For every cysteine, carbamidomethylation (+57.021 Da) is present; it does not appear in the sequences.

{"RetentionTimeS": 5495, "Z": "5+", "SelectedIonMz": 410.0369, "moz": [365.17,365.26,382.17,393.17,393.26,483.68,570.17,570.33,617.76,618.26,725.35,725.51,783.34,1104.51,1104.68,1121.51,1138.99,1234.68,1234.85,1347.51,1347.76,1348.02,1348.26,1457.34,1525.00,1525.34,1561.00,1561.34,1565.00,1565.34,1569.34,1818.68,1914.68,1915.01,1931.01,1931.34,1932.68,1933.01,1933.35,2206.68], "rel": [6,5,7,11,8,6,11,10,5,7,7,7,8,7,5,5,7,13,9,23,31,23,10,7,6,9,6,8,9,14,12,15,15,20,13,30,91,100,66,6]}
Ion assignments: 483.68 y(13)+++; 570.33 a(5); 618.26 y(11)++; 725.51 y(7); 1104.51 y(10)-NH3; 1121.51 y(10); 1234.68 y(11); 1347.76 y(12); 1915.01 y(17)-H2O; 1933.01 y(17)
Peptide candidates:
#1 INKEITLLQHMILASHGK, probability 90%
Modified residues: none | Chemical formula: C91H156N26O25S | Theoretical neutral mass: 2045.1456 Da | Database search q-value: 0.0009

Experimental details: The study's record names Mycoplasmoides genitalium G37 and Mycoplasma mycoides subsp. capri str. GM12. Conditions of this sample: strain: JCVI-Syn3A; material: membrane-enriched cell fraction; genotype: synthetic minimal genome; medium: SP4 medium with 3 mg/mL maltose; time: stationary phase; extract: trypsin/Lys-C digest, C18 cleanup. Digestion: trypsin. Measurements were performed with LTQ Orbitrap Velos Pro as the instrument. Fragment masses are of low resolution, good to about 0.5 m/z.